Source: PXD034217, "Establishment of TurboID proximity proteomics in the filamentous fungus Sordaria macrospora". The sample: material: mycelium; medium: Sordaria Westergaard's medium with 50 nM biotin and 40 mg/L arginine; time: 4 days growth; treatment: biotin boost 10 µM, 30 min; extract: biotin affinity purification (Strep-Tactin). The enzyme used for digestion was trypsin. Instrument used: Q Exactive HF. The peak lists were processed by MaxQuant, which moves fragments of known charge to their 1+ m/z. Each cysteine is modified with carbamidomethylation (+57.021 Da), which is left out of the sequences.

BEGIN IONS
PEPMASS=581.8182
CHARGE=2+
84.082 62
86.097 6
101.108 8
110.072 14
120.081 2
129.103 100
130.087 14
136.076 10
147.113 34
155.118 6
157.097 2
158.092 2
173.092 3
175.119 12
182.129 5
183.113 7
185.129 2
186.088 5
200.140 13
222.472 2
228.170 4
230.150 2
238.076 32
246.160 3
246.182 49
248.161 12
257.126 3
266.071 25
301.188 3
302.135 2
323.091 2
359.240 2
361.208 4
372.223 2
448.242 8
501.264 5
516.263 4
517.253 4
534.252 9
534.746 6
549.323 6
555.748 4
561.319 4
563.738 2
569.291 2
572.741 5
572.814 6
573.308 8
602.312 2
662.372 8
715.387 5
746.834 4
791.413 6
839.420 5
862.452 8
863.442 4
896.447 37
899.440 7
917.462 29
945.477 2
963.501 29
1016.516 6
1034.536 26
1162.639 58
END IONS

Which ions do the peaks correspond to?
147.113 [y_1+] | 246.182 [y_2+] | 361.208 [y_3+] | 448.242 [y_4+] | 561.319 [y_5+] | 662.372 [y_6+] | 791.413 [y_7+] | 862.452 [y_8+] | 963.501 [y_9+] | 1034.536 [y_10+] | 200.140 [b_2+] | 301.188 [b_3+] | 372.223 [b_4+] | 501.264 [b_5+] | 602.312 [b_6+] | 715.387 [b_7+] | 917.462 [b_9+] | 1016.516 [b_10+] | 129.103 [y_1-H2O+] | 130.087 [y_1-NH3+] | 228.170 [y_2-H2O+] | 945.477 [y_9-H2O+] | 182.129 [b_2-H2O+] | 183.113 [b_2-NH3+] | 899.440 [b_9-H2O+] | 101.108 [a_1+] | 572.814 [precursor-H2O++] | 573.308 [precursor-NH3++] | 1162.639 [precursor+] | 173.092 [AT internal] | 302.135 [TAE internal] | 84.082 [imm. K-NH3] | 86.097 [imm. L/I]

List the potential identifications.
  KATAETLSDVK	very high, 99%

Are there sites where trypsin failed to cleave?
The peptide has 1, after K1.